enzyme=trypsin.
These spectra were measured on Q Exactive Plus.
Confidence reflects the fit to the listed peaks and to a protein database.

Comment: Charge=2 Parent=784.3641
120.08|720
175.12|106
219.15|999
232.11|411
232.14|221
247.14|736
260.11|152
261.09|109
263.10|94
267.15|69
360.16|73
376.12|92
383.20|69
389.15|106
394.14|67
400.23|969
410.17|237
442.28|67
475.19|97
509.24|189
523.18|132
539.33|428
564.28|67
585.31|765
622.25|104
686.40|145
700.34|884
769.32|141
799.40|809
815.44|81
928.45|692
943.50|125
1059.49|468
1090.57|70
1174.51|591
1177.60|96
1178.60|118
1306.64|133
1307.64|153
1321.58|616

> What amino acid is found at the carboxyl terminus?
It is arginine (R).

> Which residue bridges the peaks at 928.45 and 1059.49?
That is a gap of 131.04, so it matches methionine (M) (residue mass 131.04).

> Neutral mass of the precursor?
Using (m/z − 1.00728) × 2, the mass is 1566.714 Da.

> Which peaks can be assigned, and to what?
y(1) +R = 175.12 | y(2) +G = 232.14 | y(4) +PA = 400.23 | y(6) +GQ = 585.31 | y(7) +D = 700.34 | y(8) +V = 799.40 | y(9) +E = 928.45 | y(10) +M = 1059.49 | y(11) +D = 1174.51 | y(12) +F = 1321.58 | b(2) +VF = 247.14 | b(4) +FD = 509.24 | b(6) +ME = 769.32 | a(2) = 219.15 | int ME = 261.09 | int FD = 263.10 | int MEV = 360.16 | int DME = 376.12 | int FDM = 394.14 | int FFD = 410.17 | int DMEV = 475.19 | int FDME = 523.18 | imm. F = 120.08

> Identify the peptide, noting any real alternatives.
VFFDMEVDGQPAGR
P(correct): 0.99

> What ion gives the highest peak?
The m/z 219.15 peak is a(2), meaning the first 2 residues (VF), charge 1+, minus CO.

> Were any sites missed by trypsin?
None were missed.